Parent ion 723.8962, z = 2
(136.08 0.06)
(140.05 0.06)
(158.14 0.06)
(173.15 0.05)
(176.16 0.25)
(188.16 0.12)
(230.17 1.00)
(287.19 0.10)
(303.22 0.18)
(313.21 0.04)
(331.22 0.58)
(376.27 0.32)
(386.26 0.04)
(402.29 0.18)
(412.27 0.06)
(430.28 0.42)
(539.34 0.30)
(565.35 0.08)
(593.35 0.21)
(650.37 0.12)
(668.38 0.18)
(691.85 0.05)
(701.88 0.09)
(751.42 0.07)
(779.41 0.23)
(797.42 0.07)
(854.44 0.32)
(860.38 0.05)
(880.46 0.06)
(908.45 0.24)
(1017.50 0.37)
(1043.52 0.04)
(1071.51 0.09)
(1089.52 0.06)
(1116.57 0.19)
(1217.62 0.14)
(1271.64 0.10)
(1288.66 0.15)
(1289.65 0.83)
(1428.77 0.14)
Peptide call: [TMT6plex]-TVYGEEYK[TMT6plex] (confident, 99%)
Monoisotopic mass: 1445.7808 Da
Intensity explained: 70%
Neutral mass: 1445.778 Da
Residues whose order the peaks leave open: none
Identified fragments: 136.08 [imm. Y], 230.17 [whole tag], 303.22 [a1], 331.22 [b1], 376.27 [y1], 402.29 [a2], 412.27 [b2-18], 430.28 [b2], 539.34 [y2], 565.35 [a3], 593.35 [b3], 650.37 [b4], 668.38 [y3], 751.42 [a5], 779.41 [b5], 797.42 [y4], 854.44 [y5], 880.46 [a6], 908.45 [b6], 1017.50 [y6], 1043.52 [a7], 1071.51 [b7], 1116.57 [y7]

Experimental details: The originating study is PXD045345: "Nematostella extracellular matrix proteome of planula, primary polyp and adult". Species: Nematostella vectensis. Sample details: material: decellularized mesoglea (extracellular matrix). The peptides come from proteins digested with trypsin. Mass spectrometer: Q Exactive.